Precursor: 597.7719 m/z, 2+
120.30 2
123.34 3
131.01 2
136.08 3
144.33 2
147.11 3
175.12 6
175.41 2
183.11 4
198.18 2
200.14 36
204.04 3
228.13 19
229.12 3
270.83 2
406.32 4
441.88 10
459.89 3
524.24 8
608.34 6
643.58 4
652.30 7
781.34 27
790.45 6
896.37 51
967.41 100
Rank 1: NLADEQFSDR
Conf.: confident, 99%
Also possible: none
Modified residues: none
Chemical formula: C49H75N15O20
Precursor error: -1.7 ppm
Intensity explained: 80%
Backbone bonds with an ion: 6 of 9
Order taken from the database: N1-L2, F7-D9
Assigned peaks: 967.41 -> y8; 896.37 -> y7; 200.14 -> a2; 781.34 -> y6; 228.13 -> b2; 524.24 -> y4; 652.30 -> y5; 175.12 -> y1

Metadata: In terms of species, the sample is from Arabidopsis thaliana. Conditions of this sample: strain: Col-0; extract: anti-YFP co-immunoprecipitate. Cleavage enzyme: trypsin. Which instrument? Q Exactive. The peak lists were processed by MaxQuant, which moves fragments of known charge to their 1+ m/z.